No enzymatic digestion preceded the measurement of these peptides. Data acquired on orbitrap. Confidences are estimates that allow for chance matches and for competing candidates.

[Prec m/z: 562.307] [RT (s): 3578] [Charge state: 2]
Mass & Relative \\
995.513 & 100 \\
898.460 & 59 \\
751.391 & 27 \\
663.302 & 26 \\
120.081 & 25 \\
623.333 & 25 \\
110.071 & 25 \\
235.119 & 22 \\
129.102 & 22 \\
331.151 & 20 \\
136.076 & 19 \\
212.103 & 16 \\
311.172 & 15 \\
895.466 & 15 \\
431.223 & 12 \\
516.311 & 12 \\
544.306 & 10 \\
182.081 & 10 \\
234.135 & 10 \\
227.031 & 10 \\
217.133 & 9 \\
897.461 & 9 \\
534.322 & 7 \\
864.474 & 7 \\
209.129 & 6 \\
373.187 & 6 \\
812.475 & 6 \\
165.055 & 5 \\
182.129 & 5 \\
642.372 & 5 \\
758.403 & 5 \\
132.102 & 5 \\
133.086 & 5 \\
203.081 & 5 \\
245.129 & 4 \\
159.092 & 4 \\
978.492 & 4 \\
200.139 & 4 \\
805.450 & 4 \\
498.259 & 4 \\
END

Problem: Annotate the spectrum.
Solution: [(120.081, "F immonium"), (209.129, "b2-17"), (217.133, "internal PF-28"), (245.129, "internal PF"), (373.187, "internal PFQ"), (498.259, "y8^2"), (623.333, "y5"), (642.372, "internal PFQLR"), (751.391, "y6"), (898.460, "y7"), (978.492, "y8-17"), (995.513, "y8")]

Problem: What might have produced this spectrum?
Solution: KPFQLRGFM 99%

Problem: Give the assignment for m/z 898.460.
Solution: The ion at m/z 898.460 is y7, corresponding to the last 7 residues (FQLRGFM), charge 1+.